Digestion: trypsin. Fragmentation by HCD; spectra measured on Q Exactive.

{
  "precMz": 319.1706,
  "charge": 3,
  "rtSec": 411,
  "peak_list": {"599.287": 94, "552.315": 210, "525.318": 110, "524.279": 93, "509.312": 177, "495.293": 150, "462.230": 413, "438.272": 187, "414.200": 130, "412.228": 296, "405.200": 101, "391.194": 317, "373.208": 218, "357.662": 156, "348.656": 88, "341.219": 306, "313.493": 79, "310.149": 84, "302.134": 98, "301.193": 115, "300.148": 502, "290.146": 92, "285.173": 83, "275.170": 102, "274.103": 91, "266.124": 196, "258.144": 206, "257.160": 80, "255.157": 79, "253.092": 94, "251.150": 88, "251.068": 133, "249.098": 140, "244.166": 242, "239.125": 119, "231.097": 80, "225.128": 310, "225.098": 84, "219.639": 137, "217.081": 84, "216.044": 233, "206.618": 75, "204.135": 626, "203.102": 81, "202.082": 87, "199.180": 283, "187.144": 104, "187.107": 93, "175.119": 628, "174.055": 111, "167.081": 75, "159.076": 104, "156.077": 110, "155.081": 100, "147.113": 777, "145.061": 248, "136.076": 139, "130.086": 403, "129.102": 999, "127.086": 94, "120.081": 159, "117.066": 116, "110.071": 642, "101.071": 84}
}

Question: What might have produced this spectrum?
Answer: KLDHATDR - 0.99

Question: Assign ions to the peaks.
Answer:
110.071 imm(H)
175.119 y1
239.125 b4-NH3++
290.146 y2
300.148 y5++
310.149 internal HAT
313.493 precursor-NH3+++
348.656 y6-H2O++
357.662 y6++
391.194 y3
405.200 y7-H2O++
414.200 y7++
462.230 y4
599.287 y5

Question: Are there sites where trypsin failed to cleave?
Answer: The chain stayed uncut after K1, which makes 1.

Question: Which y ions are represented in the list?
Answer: y1, y2, y3, y4, y5, y6 and y7.

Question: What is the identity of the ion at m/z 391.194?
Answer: The ion y3 accounts for m/z 391.194: the last 3 residues (TDR), charge 1+.

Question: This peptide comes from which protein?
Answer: Dystonin (DST, Q03001, Homo sapiens), residues 4017 to 4024.